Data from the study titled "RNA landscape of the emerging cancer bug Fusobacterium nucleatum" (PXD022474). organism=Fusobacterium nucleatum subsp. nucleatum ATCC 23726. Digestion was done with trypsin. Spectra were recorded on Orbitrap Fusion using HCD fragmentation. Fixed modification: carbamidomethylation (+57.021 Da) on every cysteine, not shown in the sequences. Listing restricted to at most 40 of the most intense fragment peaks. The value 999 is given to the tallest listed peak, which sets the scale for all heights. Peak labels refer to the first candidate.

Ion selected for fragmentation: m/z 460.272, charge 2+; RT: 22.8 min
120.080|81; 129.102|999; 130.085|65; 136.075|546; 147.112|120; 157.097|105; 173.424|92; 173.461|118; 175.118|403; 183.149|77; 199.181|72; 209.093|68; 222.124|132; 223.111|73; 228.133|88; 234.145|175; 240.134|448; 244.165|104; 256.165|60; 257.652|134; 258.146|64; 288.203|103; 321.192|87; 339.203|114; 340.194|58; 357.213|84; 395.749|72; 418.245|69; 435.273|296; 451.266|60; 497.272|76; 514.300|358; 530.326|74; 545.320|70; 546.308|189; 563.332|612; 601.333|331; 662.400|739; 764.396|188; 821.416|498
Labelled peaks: 120.08: imm(F) | 175.12: y1 | 228.13: internal VQ | 240.13: b2-H2O | 258.15: b2 | 288.20: y2 | 339.20: b3-H2O | 357.21: b3 | 395.75: y6²⁺ | 418.25: y3-NH3 | 435.27: y3 | 451.27: prec-H2O²⁺ | 545.32: y4-H2O | 546.31: y4-NH3 | 563.33: y4 | 662.40: y5
Hits:
  EKVQFLR - 99%
PTMs: none | Calculated mass: 918.5287 Da | Matched intensity: 43% | Backbone bonds with an ion: 6 of 6 | From protein: Riboflavin biosynthesis protein RibD (ribD, D5RAX3) | Residues: 181-187 | Precursor neutral mass: 918.529 Da